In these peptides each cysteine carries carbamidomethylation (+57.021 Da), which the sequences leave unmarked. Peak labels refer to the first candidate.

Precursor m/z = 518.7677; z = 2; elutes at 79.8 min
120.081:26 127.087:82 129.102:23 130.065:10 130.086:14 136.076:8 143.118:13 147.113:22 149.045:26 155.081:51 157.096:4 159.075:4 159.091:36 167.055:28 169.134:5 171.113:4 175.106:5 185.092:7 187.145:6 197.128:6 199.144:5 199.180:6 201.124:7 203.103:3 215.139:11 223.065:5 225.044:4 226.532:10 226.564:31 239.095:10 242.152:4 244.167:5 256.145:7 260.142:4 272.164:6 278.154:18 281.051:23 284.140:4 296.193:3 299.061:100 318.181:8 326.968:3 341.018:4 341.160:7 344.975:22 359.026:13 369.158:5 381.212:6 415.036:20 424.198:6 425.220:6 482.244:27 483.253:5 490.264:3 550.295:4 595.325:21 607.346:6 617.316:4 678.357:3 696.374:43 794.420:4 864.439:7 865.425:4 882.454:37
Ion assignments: imm. F (120.08) | a_2 (127.09) | y_1-H2O (129.10) | y_1-NH3 (130.09) | IG-CO internal (143.12) | y_1 (147.11) | b_2 (155.08) | imm. W (159.09) | IG internal (171.11) | TI-CO internal (187.15) | TI-H2O internal (197.13) | TI internal (215.14) | PW-CO internal (256.15) | y_2-H2O (260.14) | y_2 (278.15) | PW internal (284.14) | IGF internal (318.18) | b_3 (341.16) | b_4-H2O (424.20) | y_3 (425.22) | y_4 (482.24) | y_8 2+ (490.26) | y_5 (595.33) | y_6-H2O (678.36) | y_6 (696.37) | y_7-H2O (864.44) | y_7-NH3 (865.43) | y_7 (882.45)
Sequence: GPWTIGFMK
Match confidence: 0.99
Mods: none | Chemical formula: C50H73N11O11S | Error: -0.3 ppm | Explained intensity: 55% | Cleavages seen: 8 of 8 | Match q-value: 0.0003 | Protein: ABC transporter substrate-binding protein (CBS1_05495, A0ABX5QRX1) | Position in protein: 259-267 | Measured neutral mass: 1035.521 Da | Termini: one end was not made by the enzyme

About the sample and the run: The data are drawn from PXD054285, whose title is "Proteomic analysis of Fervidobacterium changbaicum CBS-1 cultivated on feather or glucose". The material is from Fervidobacterium changbaicum. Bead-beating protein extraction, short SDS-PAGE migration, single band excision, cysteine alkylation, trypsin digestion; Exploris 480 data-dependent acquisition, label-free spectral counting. Sample conditions: strain: CBS-1; genome: CP026721. The digesting enzyme was trypsin. The instrument used was Orbitrap Exploris 480.